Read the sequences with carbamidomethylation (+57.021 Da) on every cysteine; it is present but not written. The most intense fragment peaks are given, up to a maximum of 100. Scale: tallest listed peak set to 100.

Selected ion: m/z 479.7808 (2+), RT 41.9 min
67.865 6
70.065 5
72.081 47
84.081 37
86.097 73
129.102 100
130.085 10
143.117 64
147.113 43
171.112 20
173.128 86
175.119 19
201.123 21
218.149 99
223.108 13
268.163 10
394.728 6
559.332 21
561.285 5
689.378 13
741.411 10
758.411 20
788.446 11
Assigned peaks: 129.102 (y1-H2O+), 218.149 (y2+), 86.097 (immonium L/I), 143.117 (a2+), 72.081 (immonium V), 147.113 (y1+), 84.081 (immonium K-NH3), 201.123 (y2-NH3+), 171.112 (b2+), 689.378 (y6+), 788.446 (y7+), 130.085 (y1-NH3+), 741.411 (b7+), 394.728 (y7++), 561.285 (y5+)
Hits:
* GIVKEVDAK 0.99
Modifications: none
Chemical formula: C42H75N11O14
Calculated mass: 957.5495 Da
Mass error: -2.6 ppm
Bonds covered: 5 of 8
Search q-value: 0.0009
Measured neutral mass: 957.547 Da

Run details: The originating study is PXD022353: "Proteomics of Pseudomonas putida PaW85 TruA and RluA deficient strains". Sample species: Pseudomonas putida KT2440. Recorded for this sample: strain: PaW85 (KT2440 isogenic); material: whole cells; genotype: truA deletion; medium: M9 glucose + casamino acids; time: mid-log phase. Digestion: trypsin. Mass spectrometer used: LTQ Orbitrap XL.